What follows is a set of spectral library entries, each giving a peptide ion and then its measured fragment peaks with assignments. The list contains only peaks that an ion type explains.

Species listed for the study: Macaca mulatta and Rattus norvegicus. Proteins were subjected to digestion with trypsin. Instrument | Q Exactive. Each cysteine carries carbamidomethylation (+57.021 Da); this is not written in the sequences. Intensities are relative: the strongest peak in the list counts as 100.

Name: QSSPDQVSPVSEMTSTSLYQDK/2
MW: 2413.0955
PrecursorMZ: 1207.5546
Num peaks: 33
213.087 20 int(PD)
216.097 13 b2
262.139 13 y2
341.145 70 int(PDQ)
372.188 10 y3-H2O
373.170 11 y3-NH3
390.198 13 y3
412.220 11 int(QVSP)
428.176 15 int(SPDQ)
440.214 19 int(PDQV)
497.198 14 b5-H2O
498.181 18 b5-NH3
515.209 17 b5
527.245 24 int(PDQVS)
553.260 34 y4
625.257 10 b6-H2O
626.241 21 b6-NH3
666.345 16 y5
724.320 11 b7-H2O
725.310 29 b7-NH3
753.375 22 y6
811.360 11 b8-H2O
812.346 13 b8-NH3
854.424 16 y7
941.453 24 y8
1042.503 26 y9
1173.545 24 y10
1302.593 13 y11
1389.618 43 y12
1585.740 100 y14
1654.770 9 y15-H2O
1672.772 99 y15
1771.843 18 y16
Assignment confidence: near certain